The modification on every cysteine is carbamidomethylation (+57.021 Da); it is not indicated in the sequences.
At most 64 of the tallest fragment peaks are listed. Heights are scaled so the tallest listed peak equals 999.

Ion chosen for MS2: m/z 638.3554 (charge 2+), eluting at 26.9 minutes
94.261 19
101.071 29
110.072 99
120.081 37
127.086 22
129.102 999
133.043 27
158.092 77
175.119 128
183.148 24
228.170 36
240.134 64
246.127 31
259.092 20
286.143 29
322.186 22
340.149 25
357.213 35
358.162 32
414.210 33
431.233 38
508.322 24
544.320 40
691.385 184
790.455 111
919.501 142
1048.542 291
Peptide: VKEEVFIQQR (confidence 99%)
PTMs: none
Monoisotopic mass: 1274.6983 Da
Mass error: -1.6 ppm
Backbone bonds with an ion: 7 of 9
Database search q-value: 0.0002
Species: Homo sapiens
Order not fixed by the main ion series: V1-K2
Labelled peaks: imm. Q (101.071) | imm. F (120.081) | y1-NH3+ (158.092) | y1+ (175.119) | b2+ (228.170) | int(EE) (259.092) | int(EEV-H2O) (340.149) | b3+ (357.213) | int(EEV) (358.162) | y3-NH3+ (414.210) | y3+ (431.233) | y4+ (544.320) | y5+ (691.385) | y6+ (790.455) | y7+ (919.501) | y8+ (1048.542)

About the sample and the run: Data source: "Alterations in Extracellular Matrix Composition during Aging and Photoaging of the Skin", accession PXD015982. Origin (species): Homo sapiens. Recorded for this sample: material: skin, hip. Enzyme used for proteolysis: trypsin. Instrument used: LTQ Orbitrap Velos.